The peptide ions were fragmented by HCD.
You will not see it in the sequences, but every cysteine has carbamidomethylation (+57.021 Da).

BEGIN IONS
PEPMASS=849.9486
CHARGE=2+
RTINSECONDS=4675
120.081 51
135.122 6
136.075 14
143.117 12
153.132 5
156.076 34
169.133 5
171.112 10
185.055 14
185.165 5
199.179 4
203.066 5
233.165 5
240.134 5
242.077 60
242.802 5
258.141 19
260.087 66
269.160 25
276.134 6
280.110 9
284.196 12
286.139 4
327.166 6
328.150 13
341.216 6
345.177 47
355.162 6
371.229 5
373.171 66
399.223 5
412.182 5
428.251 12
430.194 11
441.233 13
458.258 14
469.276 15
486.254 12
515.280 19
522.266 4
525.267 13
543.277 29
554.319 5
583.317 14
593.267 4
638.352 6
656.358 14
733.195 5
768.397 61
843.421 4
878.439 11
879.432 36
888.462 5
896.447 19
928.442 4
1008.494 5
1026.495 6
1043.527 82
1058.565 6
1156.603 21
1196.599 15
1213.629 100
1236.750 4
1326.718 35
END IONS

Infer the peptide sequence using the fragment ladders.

The neutral mass calculated from the precursor m/z 849.9486 and charge 2+ is 1697.883 Da.

Reading from the C-terminal end, the y series starts at water plus a proton (19.018):
y1 156.076: +137.058 = H
y2 269.160: +113.084 = L/I
y4 469.276: +200.116 = a gap (could be L/I + S, or T + V, in either order)
y5 583.317: +114.041 = N
y7 768.397: +185.080 = a gap (could be A + N, or G + Q, in either order)
y8 896.447: +128.050 = Q
y9 1043.527: +147.080 = F
y10 1156.603: +113.076 = L/I
y11 1213.629: +57.026 = G
y12 1326.718: +113.089 = L/I
MH+ minus the last y ion: 372.17 = a mass that would fit W + W

b series (read from the N-terminus; start 1.007, a proton):
b2 203.066: +202.059 = a gap (could be A + M, or D + S, in either order)
b3 260.087: +57.021 = G
b4 373.171: +113.084 = L/I
b5 486.254: +113.083 = L/I
b6 543.277: +57.023 = G
b7 656.358: +113.081 = L/I

The steps fix [202.059]GLLGLFQ[185.080]N[200.116]LH, where a mass stands for residues that they leave open. L = Leu or Ile.

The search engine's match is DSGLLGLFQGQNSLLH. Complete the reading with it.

The gap of 202.059 is DS, calculated 202.059.
The gap of 185.080 is GQ, calculated 185.080.
The gap of 200.116 is SL, calculated 200.116.
Whole peptide: calculated 1697.874 Da, measured 1697.883.

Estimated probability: 99%
Labelled peaks: 1213.629 y11, 1043.527 y9, 373.171 b4, 260.087 b3, 768.397 y7, 242.077 b3-18, 120.081 imm. F, 345.177 a4, 879.432 y8-17, 1326.718 y12, 156.076 y1, 543.277 b6, 269.160 y2, 1156.603 y10, 896.447 y8, 515.280 a6, 1196.599 y11-17, 469.276 y4, 458.258 a5, 185.055 b2-18, 656.358 b7, 583.317 y5, 525.267 b6-18, 143.117 GL-28 internal, 284.196 GLL internal, 486.254 b5, 428.251 NSLL internal, 878.439 y8-18, 171.112 GL internal, 355.162 b4-18, 1026.495 y9-17, 638.352 b7-18, 276.134 FQ internal, 341.216 GLLG internal, 203.066 b2, 371.229 SGLL internal, 522.266 y9^2+